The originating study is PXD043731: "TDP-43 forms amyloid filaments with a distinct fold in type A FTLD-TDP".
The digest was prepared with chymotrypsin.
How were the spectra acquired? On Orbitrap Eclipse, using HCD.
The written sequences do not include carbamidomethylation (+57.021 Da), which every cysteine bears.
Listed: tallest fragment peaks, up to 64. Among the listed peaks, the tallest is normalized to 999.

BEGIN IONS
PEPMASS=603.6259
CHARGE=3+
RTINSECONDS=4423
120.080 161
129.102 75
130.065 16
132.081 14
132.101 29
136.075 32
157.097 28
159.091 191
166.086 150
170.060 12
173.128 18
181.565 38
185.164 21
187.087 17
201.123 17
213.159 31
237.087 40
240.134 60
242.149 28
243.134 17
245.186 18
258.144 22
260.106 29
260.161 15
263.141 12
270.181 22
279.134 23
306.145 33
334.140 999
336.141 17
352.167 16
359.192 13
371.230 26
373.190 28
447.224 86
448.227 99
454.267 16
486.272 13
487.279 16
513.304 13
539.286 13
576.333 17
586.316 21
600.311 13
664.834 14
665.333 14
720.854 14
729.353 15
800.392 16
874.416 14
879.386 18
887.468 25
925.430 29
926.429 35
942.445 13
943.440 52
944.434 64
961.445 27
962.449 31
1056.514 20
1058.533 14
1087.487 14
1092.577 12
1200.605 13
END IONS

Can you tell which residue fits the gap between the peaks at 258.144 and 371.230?
The separation is 113.086, consistent with leucine or isoleucine (L/I) at residue mass 113.084.

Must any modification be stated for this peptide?
No, none.

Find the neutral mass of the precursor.
1807.856 Da, i.e. (m/z − 1.00728) × 3.

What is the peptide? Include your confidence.
EKLAAKNMQNAEEWF
Confidence: high, 99%

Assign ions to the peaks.
y1 at 166.086, y2 at 352.167, b2 at 258.144, b3 at 371.230, b5 at 513.304, b11^2 at 600.311, b12^2 at 664.834, b13^2 at 729.353, b2-18 at 240.134, imm F at 120.080, imm W at 159.091, b12^2 iso1 at 665.333

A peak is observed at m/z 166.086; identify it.
m/z 166.086 is due to y1, that is, the last residue (F), charge 1+.

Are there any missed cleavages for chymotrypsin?
Uncut after L3 and W14; total 2.